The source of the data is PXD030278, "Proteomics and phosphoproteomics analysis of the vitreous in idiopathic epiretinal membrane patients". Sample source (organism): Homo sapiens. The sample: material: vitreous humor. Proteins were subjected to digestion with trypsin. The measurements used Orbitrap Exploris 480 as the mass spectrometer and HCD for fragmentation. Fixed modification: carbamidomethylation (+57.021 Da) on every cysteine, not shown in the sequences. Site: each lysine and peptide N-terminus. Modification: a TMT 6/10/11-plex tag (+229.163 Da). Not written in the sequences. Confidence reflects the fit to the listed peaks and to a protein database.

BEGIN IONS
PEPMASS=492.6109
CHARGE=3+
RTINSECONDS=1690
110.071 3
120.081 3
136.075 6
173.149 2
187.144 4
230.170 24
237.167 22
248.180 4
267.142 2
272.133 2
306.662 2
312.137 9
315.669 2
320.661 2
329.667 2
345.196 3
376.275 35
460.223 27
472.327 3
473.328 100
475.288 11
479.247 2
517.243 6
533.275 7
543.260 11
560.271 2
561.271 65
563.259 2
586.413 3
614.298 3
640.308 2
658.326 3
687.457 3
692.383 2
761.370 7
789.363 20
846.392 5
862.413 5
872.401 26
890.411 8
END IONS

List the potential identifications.
DDTPMTLPK, probability 0.99

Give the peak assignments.
230.170: whole tag | 237.167: y2^2+ | 345.196: b1 | 376.275: y1 | 460.223: b2 | 473.328: y2 | 533.275: a3 | 543.260: b3-H2O | 561.271: b3 | 586.413: y3 | 640.308: b4-H2O | 658.326: b4 | 687.457: y4 | 761.370: a5 | 789.363: b5 | 862.413: a6 | 872.401: b6-H2O | 890.411: b6

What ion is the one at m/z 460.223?
The signal at m/z 460.223 is annotated b2: the first 2 residues (DD), charge 1+.

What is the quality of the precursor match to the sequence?
The calculated m/z equals 492.6108; accordingly, the error equals +0.1 ppm.

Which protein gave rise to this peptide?
Amyloid beta precursor like protein 1 (APLP1, P51693), residues 517 to 525.